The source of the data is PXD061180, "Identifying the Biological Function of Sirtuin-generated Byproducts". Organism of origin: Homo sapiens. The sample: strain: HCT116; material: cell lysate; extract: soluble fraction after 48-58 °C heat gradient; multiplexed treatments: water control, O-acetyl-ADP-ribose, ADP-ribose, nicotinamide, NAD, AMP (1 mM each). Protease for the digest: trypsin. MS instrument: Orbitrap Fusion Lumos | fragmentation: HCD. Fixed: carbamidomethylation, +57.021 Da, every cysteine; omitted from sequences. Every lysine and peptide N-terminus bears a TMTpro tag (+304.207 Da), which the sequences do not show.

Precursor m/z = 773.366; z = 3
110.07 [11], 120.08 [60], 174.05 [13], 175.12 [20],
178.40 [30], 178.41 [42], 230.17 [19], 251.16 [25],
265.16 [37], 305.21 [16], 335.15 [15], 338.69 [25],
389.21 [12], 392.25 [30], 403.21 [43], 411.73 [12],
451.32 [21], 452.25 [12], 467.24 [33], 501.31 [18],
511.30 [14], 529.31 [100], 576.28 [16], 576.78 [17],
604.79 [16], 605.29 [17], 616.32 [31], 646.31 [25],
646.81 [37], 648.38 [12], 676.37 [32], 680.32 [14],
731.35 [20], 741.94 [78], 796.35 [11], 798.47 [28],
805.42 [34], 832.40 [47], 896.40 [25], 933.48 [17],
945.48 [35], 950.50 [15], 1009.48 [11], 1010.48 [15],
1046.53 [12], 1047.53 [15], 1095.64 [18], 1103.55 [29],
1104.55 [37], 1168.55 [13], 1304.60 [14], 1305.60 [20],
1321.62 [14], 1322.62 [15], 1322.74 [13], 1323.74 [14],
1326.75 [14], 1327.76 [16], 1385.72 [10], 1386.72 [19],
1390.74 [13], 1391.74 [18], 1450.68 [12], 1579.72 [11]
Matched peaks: 110.07 is imm. H | 120.08 is imm. F | 175.12 is y1 | 265.16 is b2(2+) | 305.21 is tag ion | 338.69 is b3(2+) | 392.25 is b1 | 403.21 is b4(2+) | 467.24 is b5(2+) | 501.31 is a2 | 511.30 is b2-H2O | 529.31 is b2 | 576.28 is b6(2+) | 576.78 is b6(2+) isotope | 604.79 is b7(2+) | 605.29 is b7(2+) isotope | 616.32 is y5-CH4SO | 646.31 is b8-H2O(2+) | 646.81 is b8-H2O(2+) isotope | 648.38 is a3 | 676.37 is b3 | 680.32 is y5 | 731.35 is y6-CH4SO | 805.42 is b4 | 832.40 is y7-CH4SO | 896.40 is y7 | 933.48 is b5 | 945.48 is y8-CH4SO | 1009.48 is y8 | 1046.53 is y9-CH4SO | 1047.53 is y9-CH4SO isotope | 1103.55 is y10-CH4SO | 1104.55 is y10-CH4SO isotope | 1321.62 is y11-CH4SO | 1322.62 is y11-CH4SO isotope
Best candidate: SHFEQW[Dioxidation]GTLTDCVVM[Oxidation]R (prob. 0.90)
Modifications: dioxidation on W6 and oxidation on M15; Formula: C93[13C]7H153N25[15N]2O32S2; Matched intensity: 63%; Bond coverage: 11 of 15; Order not fixed by the main ion series: T10-D11, C12-M15